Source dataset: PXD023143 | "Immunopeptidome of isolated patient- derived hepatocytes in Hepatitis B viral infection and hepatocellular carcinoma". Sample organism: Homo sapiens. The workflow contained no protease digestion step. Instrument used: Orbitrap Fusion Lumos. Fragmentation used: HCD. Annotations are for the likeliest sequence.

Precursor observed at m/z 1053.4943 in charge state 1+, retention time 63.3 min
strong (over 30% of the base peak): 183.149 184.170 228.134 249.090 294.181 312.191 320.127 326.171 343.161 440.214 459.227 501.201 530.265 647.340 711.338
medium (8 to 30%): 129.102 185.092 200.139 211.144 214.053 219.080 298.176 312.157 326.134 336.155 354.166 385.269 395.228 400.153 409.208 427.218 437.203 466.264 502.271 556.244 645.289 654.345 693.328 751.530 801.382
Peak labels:
m/z 400.153: y3
m/z 501.201: y4
m/z 711.338: y6
m/z 228.134: b2
m/z 343.161: b3
m/z 440.214: b4
m/z 654.345: b6
m/z 801.382: b7
m/z 336.155: y3-CH4SO
m/z 437.203: y4-CH4SO
m/z 647.340: y6-CH4SO
m/z 693.328: y6-H2O
m/z 200.139: a2
m/z 294.181: internal PIT-H2O
m/z 312.191: internal PIT
m/z 320.127: internal TM(+15.99)A
m/z 326.171: internal IDP
m/z 427.218: internal DPIT
m/z 459.227: internal PITM(+15.99)
m/z 530.265: internal PITM(+15.99)A
Potential peptides:
1. NIDPITM(+15.99)AY | 99%
Modifications: oxidation on M7
Elemental formula: C46H72N10O16S
Theoretical neutral mass: 1052.4848 Da
Precursor mass error: +2.1 ppm
Bonds covered: 6 of 8
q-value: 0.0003
Species: Homo sapiens
Observed mass: 1052.487 Da